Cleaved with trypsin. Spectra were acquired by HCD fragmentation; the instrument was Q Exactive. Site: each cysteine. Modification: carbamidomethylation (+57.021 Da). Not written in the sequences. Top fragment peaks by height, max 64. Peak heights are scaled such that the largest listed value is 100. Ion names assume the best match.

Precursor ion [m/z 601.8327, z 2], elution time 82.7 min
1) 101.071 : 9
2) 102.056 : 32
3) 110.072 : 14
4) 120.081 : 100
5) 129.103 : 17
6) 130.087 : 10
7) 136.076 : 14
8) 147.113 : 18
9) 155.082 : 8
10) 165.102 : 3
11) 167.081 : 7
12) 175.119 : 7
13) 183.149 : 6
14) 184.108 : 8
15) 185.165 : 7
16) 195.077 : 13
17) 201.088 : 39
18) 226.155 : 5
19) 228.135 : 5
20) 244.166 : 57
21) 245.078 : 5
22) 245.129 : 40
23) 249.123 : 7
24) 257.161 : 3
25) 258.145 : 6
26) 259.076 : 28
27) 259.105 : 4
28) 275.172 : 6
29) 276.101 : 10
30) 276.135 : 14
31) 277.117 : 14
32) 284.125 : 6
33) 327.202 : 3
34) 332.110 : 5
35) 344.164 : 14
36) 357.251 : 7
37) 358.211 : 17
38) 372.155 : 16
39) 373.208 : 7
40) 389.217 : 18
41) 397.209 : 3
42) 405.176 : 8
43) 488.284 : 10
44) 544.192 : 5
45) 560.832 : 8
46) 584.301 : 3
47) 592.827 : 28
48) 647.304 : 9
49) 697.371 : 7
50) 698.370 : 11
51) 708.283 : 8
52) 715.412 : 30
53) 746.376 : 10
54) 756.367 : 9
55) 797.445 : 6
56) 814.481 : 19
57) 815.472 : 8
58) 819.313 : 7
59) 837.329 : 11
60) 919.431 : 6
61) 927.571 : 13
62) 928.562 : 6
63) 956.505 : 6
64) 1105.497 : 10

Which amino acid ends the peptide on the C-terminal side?
It is lysine (K).

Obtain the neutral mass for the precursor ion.
1201.651 Da. Working: subtract the proton mass 1.00728 from the m/z, then multiply by 2.

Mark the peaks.
715.412,y6
592.827,precursor-H2O²⁺
259.076,b2-NH3
814.481,y7
147.113,y1
389.217,y3
358.211,y6²⁺
129.103,y1-H2O
372.155,b3-NH3
927.571,y8
488.284,y4
276.101,b2
130.087,y1-NH3
101.071,a1
697.371,b6-H2O
258.145,y2-NH3
797.445,y7-NH3
275.172,y2
327.202,int. IVN
257.161,y2-H2O

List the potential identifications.
QM[Oxidation]IVNLVNQK (confidence 99%)

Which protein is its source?
Phosphatidylinositol-3-phosphatase SAC1 (SACM1L, A0A8V0Z8V8, Gallus gallus), residues 325 to 334.

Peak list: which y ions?
y1, y2, y3, y4, y6, y7 and y8.

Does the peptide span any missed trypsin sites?
Count: 0.